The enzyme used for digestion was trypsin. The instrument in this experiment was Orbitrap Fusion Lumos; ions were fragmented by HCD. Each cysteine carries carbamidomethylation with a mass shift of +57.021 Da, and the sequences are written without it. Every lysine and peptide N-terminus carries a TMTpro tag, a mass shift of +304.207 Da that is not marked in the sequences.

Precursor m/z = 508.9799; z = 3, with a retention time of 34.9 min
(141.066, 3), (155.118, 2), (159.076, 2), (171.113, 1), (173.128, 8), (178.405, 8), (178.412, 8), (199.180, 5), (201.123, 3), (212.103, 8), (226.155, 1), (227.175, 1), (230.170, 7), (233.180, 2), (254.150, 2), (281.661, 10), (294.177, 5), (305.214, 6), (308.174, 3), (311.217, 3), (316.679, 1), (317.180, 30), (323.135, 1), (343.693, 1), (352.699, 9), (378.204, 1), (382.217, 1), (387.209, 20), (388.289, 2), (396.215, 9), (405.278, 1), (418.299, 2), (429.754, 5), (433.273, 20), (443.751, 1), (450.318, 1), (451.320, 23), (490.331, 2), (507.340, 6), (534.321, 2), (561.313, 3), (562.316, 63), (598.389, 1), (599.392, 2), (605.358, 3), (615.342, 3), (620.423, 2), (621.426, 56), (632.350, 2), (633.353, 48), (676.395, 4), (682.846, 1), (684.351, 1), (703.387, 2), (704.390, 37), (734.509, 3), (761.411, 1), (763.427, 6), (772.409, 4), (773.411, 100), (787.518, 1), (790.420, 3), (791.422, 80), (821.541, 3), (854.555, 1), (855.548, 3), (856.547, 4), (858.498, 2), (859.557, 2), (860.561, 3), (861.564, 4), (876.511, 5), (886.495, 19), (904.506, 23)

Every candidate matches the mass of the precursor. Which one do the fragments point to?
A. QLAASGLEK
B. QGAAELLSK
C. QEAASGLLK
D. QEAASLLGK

Best fit: D
Matched b and y ions by option: 2 for A, 3 for B, 8 for C and 11 for D.

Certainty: high
Explained peaks: {"int(AS-H2O)": 141.066, "int(AS)": 159.076, "int(LG)": 171.113, "int(SL-CO)": 173.128, "int(LL-CO)": 199.180, "int(SL)": 201.123, "int(LL)": 227.175, "tag ion": 305.214, "y3++": 311.217, "a1+": 405.278, "b1+": 433.273, "y1+": 451.320, "y2-H2O+": 490.331, "a2+": 534.321, "b2+": 562.316, "a3+": 605.358, "b3-H2O+": 615.342, "y3+": 621.426, "b3+": 633.353, "a4+": 676.395, "b4+": 704.390, "y4+": 734.509, "a5+": 763.427, "b5-H2O+": 773.411, "b5+": 791.422, "y5+": 821.541, "a6+": 876.511, "b6-H2O+": 886.495, "b6+": 904.506}